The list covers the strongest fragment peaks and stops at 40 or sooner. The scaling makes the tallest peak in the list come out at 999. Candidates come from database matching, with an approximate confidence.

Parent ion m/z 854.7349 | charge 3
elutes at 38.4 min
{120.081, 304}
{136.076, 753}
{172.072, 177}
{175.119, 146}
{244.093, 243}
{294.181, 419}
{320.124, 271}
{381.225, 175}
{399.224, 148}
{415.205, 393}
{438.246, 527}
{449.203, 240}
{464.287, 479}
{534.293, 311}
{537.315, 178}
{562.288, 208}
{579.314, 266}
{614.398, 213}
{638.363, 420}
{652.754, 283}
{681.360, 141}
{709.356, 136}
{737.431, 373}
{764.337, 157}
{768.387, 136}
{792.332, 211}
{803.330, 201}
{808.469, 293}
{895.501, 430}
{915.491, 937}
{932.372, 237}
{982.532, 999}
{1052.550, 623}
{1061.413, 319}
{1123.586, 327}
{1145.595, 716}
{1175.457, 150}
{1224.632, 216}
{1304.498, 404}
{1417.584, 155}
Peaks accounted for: 136.08 = immonium Y, 172.07 = b1, 244.09 = EN internal, 381.23 = y3, 415.21 = b3, 438.25 = y4, 537.32 = y5, 638.36 = y6, 652.75 = b10^2, 737.43 = y7, 803.33 = b6, 808.47 = y8, 895.50 = y9, 932.37 = b7, 982.53 = y10, 1061.41 = b8, 1145.60 = y11, 1175.46 = b9, 1304.50 = b10, 1417.58 = b11
Assignment: [Carbamyl]-QSRPC[Carbamidomethyl]MEENELYSSAVTVGPHK (99%)
Modifications: carbamylation on the N-terminus and carbamidomethylation on C5
Molecular formula: C106H168N32O38S2
Calculated monoisotopic mass: 2561.1639 Da
Bond coverage: 16 of 21
Protein's organism: Homo sapiens
Observed mass: 2561.183 Da
Residues the ladder does not order: S2-R3, P4-M6, P20-K22

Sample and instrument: The sample material stems from Homo sapiens. Sample details: clinical group: histologically normal; time: adult; material: CD4+ T cells; extract: basic reversed-phase peptide fractionation; method: basic reversed-phase fractionation, LTQ Orbitrap Velos; fraction: 14. For digestion, trypsin was used. Fragmentation was done with HCD.